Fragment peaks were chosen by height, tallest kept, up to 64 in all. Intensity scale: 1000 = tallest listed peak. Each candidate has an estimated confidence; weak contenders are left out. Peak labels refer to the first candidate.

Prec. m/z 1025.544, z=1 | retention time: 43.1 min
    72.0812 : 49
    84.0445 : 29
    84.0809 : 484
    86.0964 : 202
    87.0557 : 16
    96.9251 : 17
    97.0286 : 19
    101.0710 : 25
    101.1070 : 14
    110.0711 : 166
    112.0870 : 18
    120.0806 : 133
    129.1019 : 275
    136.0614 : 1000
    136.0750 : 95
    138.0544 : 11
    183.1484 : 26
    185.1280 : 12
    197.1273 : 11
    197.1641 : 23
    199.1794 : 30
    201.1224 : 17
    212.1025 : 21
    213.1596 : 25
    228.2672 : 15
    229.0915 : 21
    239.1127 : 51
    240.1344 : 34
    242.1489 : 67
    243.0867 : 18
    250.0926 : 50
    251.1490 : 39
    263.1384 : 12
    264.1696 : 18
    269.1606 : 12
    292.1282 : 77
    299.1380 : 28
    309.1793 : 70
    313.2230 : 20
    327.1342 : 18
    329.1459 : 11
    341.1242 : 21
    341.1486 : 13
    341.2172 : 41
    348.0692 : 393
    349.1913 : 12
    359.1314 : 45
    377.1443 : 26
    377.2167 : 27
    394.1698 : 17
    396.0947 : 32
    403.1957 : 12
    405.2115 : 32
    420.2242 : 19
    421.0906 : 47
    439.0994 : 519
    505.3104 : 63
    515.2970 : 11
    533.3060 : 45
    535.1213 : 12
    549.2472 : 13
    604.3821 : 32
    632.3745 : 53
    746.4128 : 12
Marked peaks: 394.17 [y3] | 349.19 [b3] | 420.22 [b4] | 533.31 [b5] | 632.37 [b6] | 746.41 [b7] | 403.20 [b4-NH3] | 515.30 [b5-H2O] | 101.11 [a1] | 264.17 [a2] | 505.31 [a5] | 604.38 [a6] | 72.08 [imm(V)] | 84.08 [imm(K-NH3)] | 86.10 [imm(L/I)] | 87.06 [imm(N)] | 120.08 [imm(F)] | 136.08 [imm(Y)]
Call: KYGALVNNF, 90%
Modified residues: none; Explained intensity: 27%; Bond coverage: 5 of 8; Taxon: Homo sapiens; Observed mass: 1024.537 Da

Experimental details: Source species: Homo sapiens. Proteolytic digestion was not part of the sample preparation. Tandem mass spectra were obtained on Q Exactive.